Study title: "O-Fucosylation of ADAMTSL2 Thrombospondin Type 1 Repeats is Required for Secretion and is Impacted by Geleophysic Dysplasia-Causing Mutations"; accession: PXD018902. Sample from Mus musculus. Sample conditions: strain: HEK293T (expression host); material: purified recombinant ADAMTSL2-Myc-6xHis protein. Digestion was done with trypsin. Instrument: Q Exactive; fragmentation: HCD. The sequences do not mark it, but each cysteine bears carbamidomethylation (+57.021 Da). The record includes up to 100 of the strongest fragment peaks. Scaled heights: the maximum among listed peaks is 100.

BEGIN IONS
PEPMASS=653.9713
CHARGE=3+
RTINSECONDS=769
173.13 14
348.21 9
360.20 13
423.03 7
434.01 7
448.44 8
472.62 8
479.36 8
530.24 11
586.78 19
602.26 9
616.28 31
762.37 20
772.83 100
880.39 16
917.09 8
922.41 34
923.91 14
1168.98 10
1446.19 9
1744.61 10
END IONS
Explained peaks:
360.20 → y3+
762.37 → y7+
922.41 → y8+
530.24 → y9++
586.78 → y10++
772.83 → y13++
880.39 → y15++
923.91 → y16++
616.28 → y16+++
173.13 → a2+
Sequence: ISSKPCDLHCSTVDGQR
How sure: 0.99
Elemental formula: C78H130N26O29S2
Calculated mass: 1958.8938 Da
Mass error: -0.9 ppm
Species: Mus musculus
Neutral mass: 1958.892 Da
Specificity: one end was not made by the enzyme
Order not fixed by the main ion series: S3-K4, P5-D7, S11-D14, G15-R17